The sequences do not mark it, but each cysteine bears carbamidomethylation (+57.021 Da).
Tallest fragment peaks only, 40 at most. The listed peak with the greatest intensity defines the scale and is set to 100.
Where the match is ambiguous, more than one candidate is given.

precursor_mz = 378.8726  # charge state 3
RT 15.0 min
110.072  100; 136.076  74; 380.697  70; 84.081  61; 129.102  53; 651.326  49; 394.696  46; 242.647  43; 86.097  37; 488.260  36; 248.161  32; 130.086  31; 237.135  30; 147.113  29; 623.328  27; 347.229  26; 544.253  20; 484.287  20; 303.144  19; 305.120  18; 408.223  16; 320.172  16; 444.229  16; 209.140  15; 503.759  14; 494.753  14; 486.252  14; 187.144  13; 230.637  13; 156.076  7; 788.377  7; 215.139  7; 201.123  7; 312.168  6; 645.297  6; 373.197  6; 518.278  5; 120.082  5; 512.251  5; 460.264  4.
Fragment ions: {"147.113": "y1 +K", "248.161": "y2 +T", "347.229": "y3 +V", "484.287": "y4 +H", "242.647": "y4++", "408.223": "y7++ +PAY", "320.172": "b2 +YR", "488.260": "b4 +PA", "651.326": "b5 +Y", "788.377": "b6 +H", "394.696": "b6++", "444.229": "b7++ +V", "494.753": "b8++ +T", "129.102": "y1-H2O", "130.086": "y1-NH3", "303.144": "b2-NH3", "460.264": "a4", "623.328": "a5", "373.197": "p-NH3+++", "201.123": "internal VT", "209.140": "internal HV-CO", "237.135": "internal HV", "84.081": "imm(K-NH3)", "110.072": "imm(H)", "136.076": "imm(Y)"}
Best match: YRPAYHVTK
Conf.: almost certain
Not ruled out: n/a
Modified residues: none
Mass error: -1.9 ppm
Intensity explained: 76%
Bonds covered: 6 of 8
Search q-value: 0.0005
Protein: Myofilin (PSYICH_LOCUS15409, A0A9P0D7X3)
Organism: Psylliodes chrysocephalus
Neutral mass: 1133.596 Da

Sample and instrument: The sample was taken from Psylliodes chrysocephalus. Sample conditions: material: whole body, adult females (pool of 4). The peptides come from proteins digested with trypsin. Fragmentation was carried out by HCD, with Q Exactive as the instrument.